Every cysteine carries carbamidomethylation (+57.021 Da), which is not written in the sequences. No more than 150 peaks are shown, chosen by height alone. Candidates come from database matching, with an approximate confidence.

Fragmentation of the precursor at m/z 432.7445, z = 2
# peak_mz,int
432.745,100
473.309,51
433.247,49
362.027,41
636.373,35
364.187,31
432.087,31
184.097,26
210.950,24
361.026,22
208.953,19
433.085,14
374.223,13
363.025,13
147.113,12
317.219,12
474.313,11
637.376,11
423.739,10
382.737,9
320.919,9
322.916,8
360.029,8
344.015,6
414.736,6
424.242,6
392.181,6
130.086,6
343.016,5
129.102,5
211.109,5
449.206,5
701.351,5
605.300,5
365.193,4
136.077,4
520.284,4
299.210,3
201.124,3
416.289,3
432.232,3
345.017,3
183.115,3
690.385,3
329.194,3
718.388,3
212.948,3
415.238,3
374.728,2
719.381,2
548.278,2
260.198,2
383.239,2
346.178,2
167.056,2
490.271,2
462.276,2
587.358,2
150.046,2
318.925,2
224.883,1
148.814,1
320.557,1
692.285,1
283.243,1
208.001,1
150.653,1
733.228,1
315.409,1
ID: K(succ)YGVGIK 0.99
Theoretical neutral mass: 863.4753 Da
Precursor mass error: -0.9 ppm
Intensity explained: 55%
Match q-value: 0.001
Protein: Isocitrate dehydrogenase [NADP], mitochondrial (IDP1, P21954)
Location: 82-88
Peak identities: 129.102 y1-H2O+, 130.086 y1-NH3+, 136.077 immonium Y, 147.113 y1+, 201.124 a1+, 260.198 y2+, 299.210 y3-H2O+, 317.219 y3+, 364.187 a2+, 365.193 a2+ iso1, 392.181 b2+, 416.289 y4+, 423.739 precursor-H2O++, 424.242 precursor-H2O++ iso1, 432.745 precursor++, 433.247 precursor++ iso1, 449.206 b3+, 473.309 y5+, 474.313 y5+ iso1, 548.278 b4+, 605.300 b5+, 636.373 y6+, 637.376 y6+ iso1, 690.385 a6+, 701.351 b6-NH3+, 718.388 b6+

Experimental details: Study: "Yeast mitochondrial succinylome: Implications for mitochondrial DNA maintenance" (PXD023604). Species: Saccharomyces cerevisiae. Mitoplast proteins acetone-precipitated, reduced, alkylated, trypsin-digested, oxidised with H2O2, C18 SPE; 5% kept for protein background, 95% enriched with anti-succinyllysine antibody resin; LC-MS/MS on LTQ Orbitrap Elite. Recorded for this sample: material: mitochondria (mitoplasts); genotype: wild type; extract: anti-succinyllysine enrichment. The digesting enzyme was trypsin. Instrument: LTQ Orbitrap Elite; fragmentation: HCD.